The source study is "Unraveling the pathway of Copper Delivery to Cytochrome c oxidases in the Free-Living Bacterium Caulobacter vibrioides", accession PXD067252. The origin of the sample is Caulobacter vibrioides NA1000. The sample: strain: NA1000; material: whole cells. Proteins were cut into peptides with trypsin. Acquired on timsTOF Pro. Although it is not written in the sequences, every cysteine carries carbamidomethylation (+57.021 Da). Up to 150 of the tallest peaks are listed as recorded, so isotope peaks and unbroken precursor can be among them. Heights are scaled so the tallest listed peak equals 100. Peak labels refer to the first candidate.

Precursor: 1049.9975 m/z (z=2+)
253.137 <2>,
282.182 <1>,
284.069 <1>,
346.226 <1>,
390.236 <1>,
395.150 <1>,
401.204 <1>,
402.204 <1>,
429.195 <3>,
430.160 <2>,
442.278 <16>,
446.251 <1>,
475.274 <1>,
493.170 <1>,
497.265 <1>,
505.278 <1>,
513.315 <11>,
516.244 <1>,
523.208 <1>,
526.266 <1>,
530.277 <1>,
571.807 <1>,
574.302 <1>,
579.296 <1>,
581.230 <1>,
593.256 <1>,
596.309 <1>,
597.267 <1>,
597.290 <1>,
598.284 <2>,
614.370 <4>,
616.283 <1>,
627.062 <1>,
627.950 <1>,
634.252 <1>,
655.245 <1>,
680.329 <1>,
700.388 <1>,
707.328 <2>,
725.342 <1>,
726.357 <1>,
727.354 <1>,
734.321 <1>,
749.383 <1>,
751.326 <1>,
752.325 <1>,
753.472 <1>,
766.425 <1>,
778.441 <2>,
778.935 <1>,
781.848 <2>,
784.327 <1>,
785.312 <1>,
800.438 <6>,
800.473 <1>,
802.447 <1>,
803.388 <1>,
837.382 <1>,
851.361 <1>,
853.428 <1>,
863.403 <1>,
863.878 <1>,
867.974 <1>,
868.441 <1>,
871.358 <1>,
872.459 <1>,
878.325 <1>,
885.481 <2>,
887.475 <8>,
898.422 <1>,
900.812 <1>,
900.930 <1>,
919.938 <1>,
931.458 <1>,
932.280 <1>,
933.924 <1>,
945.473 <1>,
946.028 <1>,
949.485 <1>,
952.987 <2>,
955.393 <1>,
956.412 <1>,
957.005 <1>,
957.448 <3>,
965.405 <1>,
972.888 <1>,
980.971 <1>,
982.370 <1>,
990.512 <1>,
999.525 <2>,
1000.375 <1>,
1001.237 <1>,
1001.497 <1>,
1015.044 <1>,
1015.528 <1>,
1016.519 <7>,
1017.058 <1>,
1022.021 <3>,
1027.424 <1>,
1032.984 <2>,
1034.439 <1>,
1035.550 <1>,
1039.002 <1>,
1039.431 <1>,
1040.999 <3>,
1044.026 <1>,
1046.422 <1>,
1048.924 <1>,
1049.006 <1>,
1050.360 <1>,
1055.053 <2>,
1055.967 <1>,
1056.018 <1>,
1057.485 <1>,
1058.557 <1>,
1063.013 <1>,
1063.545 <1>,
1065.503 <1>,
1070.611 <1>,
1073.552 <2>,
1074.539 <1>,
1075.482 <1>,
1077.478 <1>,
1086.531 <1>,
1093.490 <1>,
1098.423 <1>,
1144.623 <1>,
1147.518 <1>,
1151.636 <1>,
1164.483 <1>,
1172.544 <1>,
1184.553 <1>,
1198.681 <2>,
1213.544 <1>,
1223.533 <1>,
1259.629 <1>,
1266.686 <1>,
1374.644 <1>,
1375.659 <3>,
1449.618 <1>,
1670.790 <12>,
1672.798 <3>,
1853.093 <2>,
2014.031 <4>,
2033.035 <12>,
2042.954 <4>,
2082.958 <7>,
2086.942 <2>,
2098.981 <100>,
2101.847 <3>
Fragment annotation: [(442.278, "y4+"), (513.315, "y5+ +A"), (614.370, "y6+ +T"), (800.438, "y7+ +W"), (887.475, "y8+ +S"), (1073.552, "y9+ +W"), (1259.629, "y11+ +DA"), (1374.644, "y12+ +D"), (1670.790, "y15+ +PAQ"), (429.195, "b4+"), (597.290, "b6+ +PA"), (725.342, "b7+ +Q"), (955.393, "b9+ +DD"), (707.328, "b7-H2O+"), (401.204, "a4+"), (1040.999, "precursor-H2O++"), (2098.981, "precursor+"), (430.160, "int. AQDD")]
Peptide: LADEPAQDDAWSWTAPGLR
Estimated confidence: almost certain
Alternative assignments: -
Modifications: none
Calculated mass: 2097.9756 Da
Intensity explained: 51%
Bond coverage: 11 of 18
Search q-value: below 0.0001
Source protein: histidine kinase (CCNA_00248, A0A0H3C350)
Position in protein: 21-39
Observed mass: 2097.980 Da
Residues the ladder does not order: L1-E4, P5-A6, P16-R19